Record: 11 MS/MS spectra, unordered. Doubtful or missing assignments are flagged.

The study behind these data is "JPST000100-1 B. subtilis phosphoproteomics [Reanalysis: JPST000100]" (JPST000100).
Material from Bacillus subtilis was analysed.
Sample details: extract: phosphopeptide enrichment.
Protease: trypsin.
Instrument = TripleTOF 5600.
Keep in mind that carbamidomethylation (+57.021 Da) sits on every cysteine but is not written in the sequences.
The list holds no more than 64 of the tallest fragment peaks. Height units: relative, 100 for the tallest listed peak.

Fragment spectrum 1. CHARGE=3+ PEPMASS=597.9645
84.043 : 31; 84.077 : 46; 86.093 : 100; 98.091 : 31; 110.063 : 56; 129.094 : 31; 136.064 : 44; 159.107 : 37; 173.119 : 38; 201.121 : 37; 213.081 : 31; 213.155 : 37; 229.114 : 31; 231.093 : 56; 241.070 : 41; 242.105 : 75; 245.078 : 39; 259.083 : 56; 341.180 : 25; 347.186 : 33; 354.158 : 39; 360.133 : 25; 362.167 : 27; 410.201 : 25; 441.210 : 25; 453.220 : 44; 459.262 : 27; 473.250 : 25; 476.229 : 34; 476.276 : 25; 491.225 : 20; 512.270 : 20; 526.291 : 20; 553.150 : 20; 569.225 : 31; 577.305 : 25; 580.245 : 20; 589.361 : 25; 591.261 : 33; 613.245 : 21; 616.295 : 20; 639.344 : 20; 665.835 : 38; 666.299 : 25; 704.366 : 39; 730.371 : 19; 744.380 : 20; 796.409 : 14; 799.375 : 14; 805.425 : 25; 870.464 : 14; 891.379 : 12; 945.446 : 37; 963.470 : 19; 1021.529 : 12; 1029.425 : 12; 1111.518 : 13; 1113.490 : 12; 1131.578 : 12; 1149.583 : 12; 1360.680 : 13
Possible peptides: {"EELVTASVGTTLDEAEK": "highly likely, 90%"}
Protein's organism: Bacillus subtilis
Observed mass: 1790.872 Da
Annotated peaks:
84.043 imm E-H2O
347.186 y_3
476.229 y_4
591.261 y_5
730.371 b_7
945.446 y_9-H2O
963.470 y_9
1149.583 y_11

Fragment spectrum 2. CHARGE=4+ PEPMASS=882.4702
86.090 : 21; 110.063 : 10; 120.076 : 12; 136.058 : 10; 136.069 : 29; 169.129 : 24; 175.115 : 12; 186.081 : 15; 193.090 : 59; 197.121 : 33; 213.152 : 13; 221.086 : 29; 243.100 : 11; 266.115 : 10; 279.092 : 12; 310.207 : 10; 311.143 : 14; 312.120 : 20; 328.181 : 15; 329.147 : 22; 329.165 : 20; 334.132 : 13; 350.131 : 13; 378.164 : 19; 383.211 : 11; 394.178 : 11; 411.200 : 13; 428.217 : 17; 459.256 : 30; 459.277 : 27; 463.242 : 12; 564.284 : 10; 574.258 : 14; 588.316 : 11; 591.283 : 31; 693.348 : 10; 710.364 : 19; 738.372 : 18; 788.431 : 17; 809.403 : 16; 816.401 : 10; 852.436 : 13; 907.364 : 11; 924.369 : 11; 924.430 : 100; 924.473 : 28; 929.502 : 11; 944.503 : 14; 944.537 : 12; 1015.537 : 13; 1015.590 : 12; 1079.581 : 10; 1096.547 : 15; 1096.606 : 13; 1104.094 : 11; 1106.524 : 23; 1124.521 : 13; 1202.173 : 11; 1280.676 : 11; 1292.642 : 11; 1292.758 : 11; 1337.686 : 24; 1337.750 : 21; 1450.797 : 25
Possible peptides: {"RGDVYFADLSPVVGSEQGGVRPVLVIQNDIGNR": "highly likely, 90%"}
Protein's organism: Bacillus subtilis
Observed mass: 3525.852 Da
Annotated peaks:
311.143 b_3-H2O
378.164 DVY internal
411.200 b_4-NH3
428.217 b_4
574.258 b_5-NH3
591.283 b_5
710.364 b_13²⁺
809.403 b_7
816.401 y_7
924.430 b_8
1104.094 y_21²⁺
1106.524 b_10-H2O
1124.521 b_10
1202.173 y_23²⁺
1337.750 y_12

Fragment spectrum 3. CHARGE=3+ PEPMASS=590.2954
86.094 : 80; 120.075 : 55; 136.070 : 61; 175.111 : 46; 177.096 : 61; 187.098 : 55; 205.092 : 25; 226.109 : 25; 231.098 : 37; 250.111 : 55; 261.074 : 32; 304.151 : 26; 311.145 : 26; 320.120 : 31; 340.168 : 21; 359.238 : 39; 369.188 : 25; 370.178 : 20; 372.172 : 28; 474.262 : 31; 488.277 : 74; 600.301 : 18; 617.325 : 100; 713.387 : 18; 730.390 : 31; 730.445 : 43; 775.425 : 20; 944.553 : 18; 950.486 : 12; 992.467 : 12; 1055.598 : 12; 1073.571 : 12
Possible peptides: {"GFDVNYETLIEEIAR": "highly likely, 90%"}
Protein's organism: Bacillus subtilis
Observed mass: 1767.864 Da
Annotated peaks:
86.094 imm L/I
205.092 b_2
320.120 b_3
359.238 y_3
372.172 IEE internal
488.277 y_4
600.301 y_5-NH3
617.325 y_5
713.387 y_6-NH3
730.390 y_6
944.553 y_8
1073.571 y_9

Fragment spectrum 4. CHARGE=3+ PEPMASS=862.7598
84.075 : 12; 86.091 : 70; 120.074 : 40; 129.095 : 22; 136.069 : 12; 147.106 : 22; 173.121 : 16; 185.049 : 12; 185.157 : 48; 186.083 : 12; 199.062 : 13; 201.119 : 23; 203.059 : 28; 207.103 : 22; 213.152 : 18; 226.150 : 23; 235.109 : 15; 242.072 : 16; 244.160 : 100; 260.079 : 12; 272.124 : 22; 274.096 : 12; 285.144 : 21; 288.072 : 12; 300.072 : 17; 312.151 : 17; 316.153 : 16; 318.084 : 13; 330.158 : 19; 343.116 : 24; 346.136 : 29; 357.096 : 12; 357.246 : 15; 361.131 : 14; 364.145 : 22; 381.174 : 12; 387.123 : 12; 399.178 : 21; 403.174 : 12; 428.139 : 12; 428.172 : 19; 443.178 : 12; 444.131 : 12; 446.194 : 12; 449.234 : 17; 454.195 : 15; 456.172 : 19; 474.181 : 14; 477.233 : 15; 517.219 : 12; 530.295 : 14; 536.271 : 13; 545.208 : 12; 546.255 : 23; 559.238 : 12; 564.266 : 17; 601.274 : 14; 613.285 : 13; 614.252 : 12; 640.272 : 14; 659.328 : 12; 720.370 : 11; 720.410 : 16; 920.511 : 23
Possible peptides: {"IVASDDGVSFTGSDSDISIESFIPK": "about even, 60%"}
Observed mass: 2585.258 Da
Annotated peaks:
357.246 y_3
601.274 b_6
920.511 y_8

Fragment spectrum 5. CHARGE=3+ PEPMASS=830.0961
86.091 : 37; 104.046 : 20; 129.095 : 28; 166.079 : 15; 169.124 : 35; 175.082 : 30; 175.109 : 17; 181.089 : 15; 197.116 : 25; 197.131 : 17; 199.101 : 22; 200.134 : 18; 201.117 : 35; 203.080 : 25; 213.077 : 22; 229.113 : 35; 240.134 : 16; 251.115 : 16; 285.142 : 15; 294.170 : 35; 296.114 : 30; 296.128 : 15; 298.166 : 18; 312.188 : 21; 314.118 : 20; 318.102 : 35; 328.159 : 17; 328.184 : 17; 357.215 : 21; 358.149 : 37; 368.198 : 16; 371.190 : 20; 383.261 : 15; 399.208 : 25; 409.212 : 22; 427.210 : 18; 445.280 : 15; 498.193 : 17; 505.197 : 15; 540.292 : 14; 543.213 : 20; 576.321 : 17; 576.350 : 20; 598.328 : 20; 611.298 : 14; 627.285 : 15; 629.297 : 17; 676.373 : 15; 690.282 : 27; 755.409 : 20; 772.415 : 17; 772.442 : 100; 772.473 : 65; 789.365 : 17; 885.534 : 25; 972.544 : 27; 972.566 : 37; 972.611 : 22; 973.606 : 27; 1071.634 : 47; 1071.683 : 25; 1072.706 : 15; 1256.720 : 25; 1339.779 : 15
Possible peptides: {"MADPTIVEEVM[+15.9949]NAVSIPVMAKAR": "highly likely, 90%"}
Protein's organism: Bacillus subtilis
Observed mass: 2487.266 Da
Annotated peaks:
399.208 PVMA internal
445.280 y_4
498.193 b_5-H2O
505.197 EEVM[+15.9949] internal
576.321 y_5
629.297 b_6
755.409 y_7-NH3
772.442 y_7
885.534 y_8
972.566 y_9
1071.634 y_10
1256.720 y_12

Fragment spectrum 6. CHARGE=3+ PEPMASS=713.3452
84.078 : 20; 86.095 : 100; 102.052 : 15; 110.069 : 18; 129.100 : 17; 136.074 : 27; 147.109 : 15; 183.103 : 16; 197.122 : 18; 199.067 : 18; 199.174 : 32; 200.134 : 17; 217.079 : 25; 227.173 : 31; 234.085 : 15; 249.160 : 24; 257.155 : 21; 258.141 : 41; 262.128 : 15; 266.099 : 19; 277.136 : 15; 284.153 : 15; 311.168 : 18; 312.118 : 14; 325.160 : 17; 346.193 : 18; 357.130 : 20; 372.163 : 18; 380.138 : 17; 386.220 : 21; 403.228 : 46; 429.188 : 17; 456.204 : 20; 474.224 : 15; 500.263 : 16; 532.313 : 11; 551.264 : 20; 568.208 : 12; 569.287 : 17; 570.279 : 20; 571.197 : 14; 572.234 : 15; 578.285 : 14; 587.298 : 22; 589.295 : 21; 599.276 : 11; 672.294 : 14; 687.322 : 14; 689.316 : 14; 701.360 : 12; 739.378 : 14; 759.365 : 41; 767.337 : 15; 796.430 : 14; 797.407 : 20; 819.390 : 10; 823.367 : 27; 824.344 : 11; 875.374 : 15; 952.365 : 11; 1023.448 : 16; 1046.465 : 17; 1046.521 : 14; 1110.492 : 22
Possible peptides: {"ILSESGLNITSAESM[+15.9949]ADGAQK": "highly likely, 90%"}
Protein's organism: Bacillus subtilis
Observed mass: 2137.014 Da
Annotated peaks:
86.095 imm L/I
227.173 b_2
258.141 y_2-NH3
403.228 y_4
569.287 b_6-H2O
587.298 b_6
589.295 y_6
759.365 y_8-CH4SO
796.430 b_8-H2O
797.407 b_8-NH3
823.367 y_8
1023.448 y_10
1110.492 y_11

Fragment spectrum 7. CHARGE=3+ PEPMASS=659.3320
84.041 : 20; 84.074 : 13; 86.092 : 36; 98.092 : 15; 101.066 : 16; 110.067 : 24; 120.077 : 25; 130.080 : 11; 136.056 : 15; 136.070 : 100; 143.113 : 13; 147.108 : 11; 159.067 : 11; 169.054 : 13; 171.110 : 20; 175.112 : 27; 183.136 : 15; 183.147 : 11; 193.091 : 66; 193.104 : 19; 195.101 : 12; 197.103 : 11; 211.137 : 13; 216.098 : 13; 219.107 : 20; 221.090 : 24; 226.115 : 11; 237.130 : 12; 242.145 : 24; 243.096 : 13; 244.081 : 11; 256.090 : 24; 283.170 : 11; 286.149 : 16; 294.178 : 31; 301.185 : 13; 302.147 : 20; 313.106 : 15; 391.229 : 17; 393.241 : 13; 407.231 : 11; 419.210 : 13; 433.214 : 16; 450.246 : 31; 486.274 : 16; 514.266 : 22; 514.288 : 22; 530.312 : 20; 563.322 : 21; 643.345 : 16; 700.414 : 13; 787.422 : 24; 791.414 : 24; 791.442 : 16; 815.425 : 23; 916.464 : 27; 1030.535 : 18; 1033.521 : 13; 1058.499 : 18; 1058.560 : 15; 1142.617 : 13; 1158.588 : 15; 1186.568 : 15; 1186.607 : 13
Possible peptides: {"GYDSAGIAVANEQGIHVFK": "highly likely, 90%"}
Protein's organism: Bacillus subtilis
Observed mass: 1974.974 Da
Annotated peaks:
221.090 b_2
294.178 y_2
530.312 y_4
700.414 y_6
1142.617 y_10

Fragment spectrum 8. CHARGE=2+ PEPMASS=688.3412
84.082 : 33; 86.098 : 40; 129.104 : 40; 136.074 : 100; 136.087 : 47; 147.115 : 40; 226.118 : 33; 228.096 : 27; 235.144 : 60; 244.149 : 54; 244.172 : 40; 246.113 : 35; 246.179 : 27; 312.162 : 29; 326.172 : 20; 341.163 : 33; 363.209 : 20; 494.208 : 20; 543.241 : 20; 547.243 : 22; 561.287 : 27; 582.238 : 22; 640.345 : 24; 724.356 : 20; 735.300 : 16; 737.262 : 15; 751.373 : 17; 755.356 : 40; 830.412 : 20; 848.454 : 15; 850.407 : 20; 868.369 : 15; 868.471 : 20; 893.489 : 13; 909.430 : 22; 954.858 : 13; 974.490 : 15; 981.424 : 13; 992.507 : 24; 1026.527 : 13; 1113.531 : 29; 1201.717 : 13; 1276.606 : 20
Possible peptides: {"VYSGTLDSGSYVK": "almost certain, 99%"}
Protein's organism: Bacillus subtilis
Observed mass: 1374.668 Da
Annotated peaks:
84.082 imm K-NH3
86.098 imm L/I
129.104 y_1-H2O
136.074 imm Y
147.115 y_1
235.144 a_2
246.179 y_2
755.356 y_7
1026.527 y_10
1113.531 y_11
1276.606 y_12

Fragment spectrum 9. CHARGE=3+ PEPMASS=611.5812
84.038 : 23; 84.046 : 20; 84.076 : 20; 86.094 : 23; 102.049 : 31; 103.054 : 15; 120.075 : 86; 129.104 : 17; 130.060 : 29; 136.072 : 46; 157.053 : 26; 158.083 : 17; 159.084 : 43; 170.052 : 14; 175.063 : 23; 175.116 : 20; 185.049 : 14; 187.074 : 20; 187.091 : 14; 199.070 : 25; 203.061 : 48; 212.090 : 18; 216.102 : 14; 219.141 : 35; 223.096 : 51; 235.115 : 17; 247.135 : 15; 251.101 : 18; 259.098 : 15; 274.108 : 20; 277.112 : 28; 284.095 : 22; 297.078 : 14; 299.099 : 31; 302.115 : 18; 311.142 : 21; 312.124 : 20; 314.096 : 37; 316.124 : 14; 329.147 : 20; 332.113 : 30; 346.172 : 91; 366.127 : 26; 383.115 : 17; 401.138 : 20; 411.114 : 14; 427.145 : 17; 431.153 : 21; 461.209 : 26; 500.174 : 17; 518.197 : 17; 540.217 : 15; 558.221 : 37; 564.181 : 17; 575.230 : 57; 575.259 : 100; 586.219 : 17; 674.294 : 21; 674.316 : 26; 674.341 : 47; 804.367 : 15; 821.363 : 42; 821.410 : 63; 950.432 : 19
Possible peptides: {"SDESYDWEFVNDNGR": "highly likely, 90%"}
Protein's organism: Bacillus subtilis
Observed mass: 1831.722 Da
Annotated peaks:
175.116 y_1
314.096 b_3-H2O
329.147 y_6-NH3²⁺
332.113 b_3
401.138 b_4-H2O
461.209 y_4
558.221 y_5-NH3
575.259 y_5
674.316 y_6
804.367 y_7-NH3
950.432 y_8

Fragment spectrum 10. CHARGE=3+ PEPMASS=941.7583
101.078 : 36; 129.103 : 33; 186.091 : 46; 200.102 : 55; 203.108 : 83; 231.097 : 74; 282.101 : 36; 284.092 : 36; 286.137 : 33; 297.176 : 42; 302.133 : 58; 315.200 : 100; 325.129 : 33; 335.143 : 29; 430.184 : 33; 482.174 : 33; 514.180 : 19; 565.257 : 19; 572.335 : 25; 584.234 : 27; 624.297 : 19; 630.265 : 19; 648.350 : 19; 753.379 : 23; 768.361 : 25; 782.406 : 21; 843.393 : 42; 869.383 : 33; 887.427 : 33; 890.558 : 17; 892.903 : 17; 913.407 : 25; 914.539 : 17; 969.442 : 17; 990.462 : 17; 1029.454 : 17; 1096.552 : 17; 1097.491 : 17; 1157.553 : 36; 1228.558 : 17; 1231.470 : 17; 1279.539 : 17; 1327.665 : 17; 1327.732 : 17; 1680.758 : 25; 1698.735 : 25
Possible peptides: {"TEAQVQS[+79.9663]TAEAGQDVAKEEQAQEPAK": "about even, 40%", "TEAQVQST[+79.9663]AEAGQDVAKEEQAQEPAK": "less likely, 20%"}
The peaks do not settle the modification site.
Observed mass: 2822.253 Da
Annotated peaks (first sequence):
129.103 y_1-H2O
231.097 b_2
302.133 b_3
315.200 y_3
753.379 y_7-H2O
1327.665 y_12

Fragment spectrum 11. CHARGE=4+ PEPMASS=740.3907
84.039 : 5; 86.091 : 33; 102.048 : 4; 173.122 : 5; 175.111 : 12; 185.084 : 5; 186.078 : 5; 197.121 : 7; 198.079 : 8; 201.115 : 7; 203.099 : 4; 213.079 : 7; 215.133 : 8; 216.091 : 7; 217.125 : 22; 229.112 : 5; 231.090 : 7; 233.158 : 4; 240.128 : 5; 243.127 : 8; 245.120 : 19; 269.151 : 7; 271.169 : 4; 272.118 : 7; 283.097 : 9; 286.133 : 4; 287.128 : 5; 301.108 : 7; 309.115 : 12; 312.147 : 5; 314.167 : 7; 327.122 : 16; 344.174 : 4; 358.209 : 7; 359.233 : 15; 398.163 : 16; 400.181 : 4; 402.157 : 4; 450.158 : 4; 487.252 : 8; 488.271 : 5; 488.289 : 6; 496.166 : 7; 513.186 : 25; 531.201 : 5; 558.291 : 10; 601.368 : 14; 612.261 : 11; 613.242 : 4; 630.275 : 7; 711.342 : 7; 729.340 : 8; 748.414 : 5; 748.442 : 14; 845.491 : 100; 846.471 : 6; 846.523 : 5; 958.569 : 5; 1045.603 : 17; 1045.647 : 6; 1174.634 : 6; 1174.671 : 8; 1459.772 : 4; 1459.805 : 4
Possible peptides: {"ETNADVVITEIGGTVGDIESLPFLEAIR": "highly likely, 90%"}
Protein's organism: Bacillus subtilis
Observed mass: 2957.534 Da
Annotated peaks:
203.099 a_2
398.163 b_4-H2O
400.181 NADV internal
487.252 PFLE internal
488.289 y_4
513.186 b_5-H2O
531.201 b_5
558.291 PFLEA internal
601.368 y_5
612.261 b_6-H2O
613.242 b_6-NH3
630.275 b_6
711.342 b_7-H2O
729.340 b_7
748.442 y_6
845.491 y_7
958.569 y_8
1045.603 y_9
1174.634 y_10
1459.772 y_13